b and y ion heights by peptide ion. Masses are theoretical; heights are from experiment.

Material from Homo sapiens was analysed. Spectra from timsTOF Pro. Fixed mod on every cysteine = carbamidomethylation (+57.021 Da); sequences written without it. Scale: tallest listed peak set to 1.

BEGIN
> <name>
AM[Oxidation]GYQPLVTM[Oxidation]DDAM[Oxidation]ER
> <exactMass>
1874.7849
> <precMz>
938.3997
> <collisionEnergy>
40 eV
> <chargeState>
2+
mz,norm. int.,ion
439.1646,0.51,b(4)+
522.2341,0.10,y(4)+
567.2231,1.00,b(5)+
637.2610,0.23,y(5)+
664.2759,0.50,b(6)+
752.2880,0.43,y(6)+
777.3600,0.35,b(7)+
876.4284,0.10,b(8)+
899.3234,0.26,y(7)+
1000.3710,0.47,y(8)+
1099.4395,0.24,y(9)+
1212.5236,0.30,y(10)+
1239.5385,0.21,b(11)+
1309.5763,0.58,y(11)+
END

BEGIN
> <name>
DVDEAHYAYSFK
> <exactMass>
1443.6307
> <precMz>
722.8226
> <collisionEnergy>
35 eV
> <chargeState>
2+
mz,norm. int.,ion
215.1026,0.29,b(2)+
294.1812,0.10,y(2)+
330.1296,0.44,b(3)+
381.2133,1.00,y(3)+
459.1722,0.37,b(4)+
530.2093,0.15,b(5)+
544.2766,0.48,y(4)+
615.3137,0.13,y(5)+
667.2682,0.35,b(6)+
778.3770,0.35,y(6)+
830.3315,0.19,b(7)+
901.3687,0.27,b(8)+
915.4359,0.31,y(7)+
986.4730,0.18,y(8)+
1064.4320,0.18,b(9)+
1115.5156,0.09,y(9)+
1151.4640,0.18,b(10)+
1230.5426,0.28,y(10)+
1298.5323,0.16,b(11)+
1329.6110,0.20,y(11)+
END

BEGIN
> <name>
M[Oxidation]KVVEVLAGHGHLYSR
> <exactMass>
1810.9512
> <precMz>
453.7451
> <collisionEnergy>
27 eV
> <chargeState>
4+
mz,norm. int.,ion
262.1510,0.22,y(2)+
338.1823,0.20,y(5)++
366.6930,0.18,y(6)++
375.2061,0.23,b(3)+
408.2384,0.07,b(7)++
425.2143,0.43,y(3)+
435.2225,0.03,y(7)++
463.7332,0.20,y(8)++
474.2745,0.23,b(4)+
499.2518,0.55,y(9)++
538.2984,0.55,y(4)+
555.7938,0.25,y(10)++
603.3171,0.53,b(5)+
605.3280,0.15,y(11)++
675.3573,0.49,y(5)+
694.3794,0.07,b(13)++
702.3855,0.13,b(6)+
732.3787,1.00,y(6)+
869.4377,0.26,y(7)+
926.4591,0.14,y(8)+
997.4962,0.03,y(9)+
END

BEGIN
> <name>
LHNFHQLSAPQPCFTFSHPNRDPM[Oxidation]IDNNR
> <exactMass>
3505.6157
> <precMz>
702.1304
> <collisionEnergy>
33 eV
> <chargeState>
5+
mz,norm. int.,ion
251.1503,0.37,b(2)+
289.1619,0.21,y(2)+
365.1932,0.25,b(3)+
389.1932,1.00,b(6)++
403.2048,0.36,y(3)+
438.2056,0.05,y(7)++
445.7352,0.20,b(7)++
489.2512,0.19,b(8)++
512.2616,0.23,b(4)+
518.2318,0.05,y(4)+
524.7698,0.83,b(9)++
573.2961,0.18,b(10)++
631.3158,0.09,y(5)+
637.3254,0.25,b(11)++
649.3205,0.30,b(5)+
679.3175,0.58,y(11)++
747.8470,0.38,y(12)++
765.8672,0.19,b(13)++
777.3791,0.24,b(6)+
778.3512,0.16,y(6)+
791.3630,0.29,y(13)++
839.4014,0.04,b(14)++
864.8972,0.16,y(14)++
875.4040,0.26,y(7)+
889.9252,0.31,b(15)++
890.4631,0.26,b(7)+
915.4210,0.32,y(15)++
977.4952,0.16,b(8)+
988.9552,0.26,y(16)++
990.4309,0.38,y(8)+
1048.5323,0.18,b(9)+
1068.9706,0.21,y(17)++
1117.4969,0.28,y(18)++
1181.0527,0.14,b(20)++
1230.0526,0.15,y(20)++
1273.6437,0.10,b(11)+
1552.7163,0.04,b(26)++
END

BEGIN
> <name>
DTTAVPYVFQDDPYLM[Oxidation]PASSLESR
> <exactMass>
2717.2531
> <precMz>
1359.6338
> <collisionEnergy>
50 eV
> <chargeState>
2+
mz,norm. int.,ion
318.1296,0.49,b(3)+
389.1667,1.00,b(4)+
391.1936,0.40,y(3)+
488.2351,0.77,b(5)+
504.2776,0.48,y(4)+
585.2878,0.31,b(6)+
591.3097,0.26,y(5)+
678.3417,0.32,y(6)+
748.3512,0.20,b(7)+
846.4316,0.90,y(8)+
847.4196,0.76,b(8)+
993.4670,0.57,y(9)+
994.4880,0.17,b(9)+
1106.5510,0.28,y(10)+
1122.5466,0.08,b(10)+
1237.5736,0.17,b(11)+
1366.6671,0.32,y(12)+
1481.6941,0.08,y(13)+
END

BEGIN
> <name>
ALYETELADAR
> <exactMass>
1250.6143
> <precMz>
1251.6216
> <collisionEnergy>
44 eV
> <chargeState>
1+
mz,norm. int.,ion
246.1561,0.66,y(2)+
432.2201,0.45,y(4)+
477.2344,0.16,b(4)+
545.3042,1.00,y(5)+
674.3468,0.77,y(6)+
775.3945,0.30,y(7)+
END

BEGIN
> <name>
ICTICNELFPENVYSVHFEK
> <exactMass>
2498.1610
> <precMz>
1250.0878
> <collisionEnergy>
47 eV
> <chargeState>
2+
mz,norm. int.,ion
375.1697,0.36,b(3)+
488.2537,0.32,b(4)+
560.2827,0.34,y(4)+
659.3511,0.24,y(5)+
746.3832,0.15,y(6)+
891.3699,0.28,b(7)+
1004.4540,0.32,b(8)+
1008.5149,0.26,y(8)+
1151.5223,0.21,b(9)+
1251.6005,1.00,y(10)+
1348.6532,0.16,y(11)+
END

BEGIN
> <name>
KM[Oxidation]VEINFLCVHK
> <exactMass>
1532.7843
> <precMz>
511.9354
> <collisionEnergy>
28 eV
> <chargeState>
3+
mz,norm. int.,ion
276.1376,0.35,b(2)+
284.1717,0.64,y(2)+
328.6811,0.26,y(5)++
375.2061,0.11,b(3)+
383.2401,0.31,y(3)+
402.2153,0.31,y(6)++
439.7257,0.33,b(7)++
459.2367,0.17,y(7)++
496.2677,0.45,b(8)++
504.2487,0.44,b(4)+
543.2708,1.00,y(4)+
617.3327,0.29,b(5)+
656.3549,0.42,y(5)+
731.3756,0.49,b(6)+
803.4233,0.28,y(6)+
878.4440,0.38,b(7)+
917.4662,0.32,y(7)+
991.5281,0.28,b(8)+
1159.5929,0.25,y(9)+
END

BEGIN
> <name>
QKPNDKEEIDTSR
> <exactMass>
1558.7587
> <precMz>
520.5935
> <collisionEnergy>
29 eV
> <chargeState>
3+
mz,norm. int.,ion
363.1987,0.45,y(3)+
468.2565,0.10,b(4)+
478.2256,0.85,y(4)+
489.2485,0.44,y(8)++
591.3097,0.42,y(5)+
652.3099,0.54,y(11)++
720.3522,1.00,y(6)+
849.3948,0.30,y(7)+
977.4898,0.74,y(8)+
1092.5167,0.37,y(9)+
1206.5597,0.54,y(10)+
END

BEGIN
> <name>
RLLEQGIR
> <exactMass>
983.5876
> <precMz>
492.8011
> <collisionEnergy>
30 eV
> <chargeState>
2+
mz,norm. int.,ion
288.2030,0.37,y(2)+
345.2245,0.41,y(3)+
383.2765,0.58,b(3)+
473.2831,0.73,y(4)+
512.3191,0.78,b(4)+
602.3256,0.21,y(5)+
640.3777,0.64,b(5)+
697.3992,1.00,b(6)+
715.4097,0.63,y(6)+
810.4832,0.52,b(7)+
828.4938,0.08,y(7)+
END

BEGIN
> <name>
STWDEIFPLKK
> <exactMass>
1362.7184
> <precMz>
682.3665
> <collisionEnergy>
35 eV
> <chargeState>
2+
mz,norm. int.,ion
485.3446,0.31,y(4)+
490.1932,1.00,b(4)+
619.2358,0.26,b(5)+
632.4130,0.73,y(5)+
732.3199,0.30,b(6)+
745.4971,0.50,y(6)+
874.5397,0.22,y(7)+
989.5666,0.23,y(8)+
1175.6459,0.56,y(9)+
END

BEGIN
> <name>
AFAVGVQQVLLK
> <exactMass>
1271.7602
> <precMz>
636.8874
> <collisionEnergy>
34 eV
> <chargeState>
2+
mz,norm. int.,ion
219.1128,0.73,b(2)+
260.1969,0.31,y(2)+
290.1499,0.80,b(3)+
373.2809,0.28,y(3)+
389.2183,0.33,b(4)+
446.2398,0.15,b(5)+
472.3493,0.48,y(4)+
545.3082,0.26,b(6)+
600.4079,0.27,y(5)+
673.3668,0.07,b(7)+
728.4665,0.56,y(6)+
801.4254,0.21,b(8)+
827.5349,0.51,y(7)+
884.5564,1.00,y(8)+
900.4938,0.07,b(9)+
983.6248,0.23,y(9)+
1054.6619,0.28,y(10)+
END

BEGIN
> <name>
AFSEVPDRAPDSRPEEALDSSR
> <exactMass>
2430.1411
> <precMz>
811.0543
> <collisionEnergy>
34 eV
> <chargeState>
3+
mz,norm. int.,ion
349.1830,0.57,y(3)+
623.8047,1.00,y(11)++
777.3737,0.31,y(7)+
827.8947,0.38,b(15)++
843.4137,0.30,y(15)++
1041.9900,0.35,b(19)++
1185.5535,0.23,b(11)+
END

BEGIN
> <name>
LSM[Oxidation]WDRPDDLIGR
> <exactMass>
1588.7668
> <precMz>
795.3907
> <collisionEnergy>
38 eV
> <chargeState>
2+
mz,norm. int.,ion
458.3085,0.89,y(4)+
573.3355,0.98,y(5)+
688.3624,0.60,y(6)+
785.4152,0.41,y(7)+
941.5163,0.19,y(8)+
1017.4459,0.59,b(8)+
1132.4728,1.00,b(9)+
1358.6409,0.60,b(11)+
1415.6624,0.61,b(12)+
END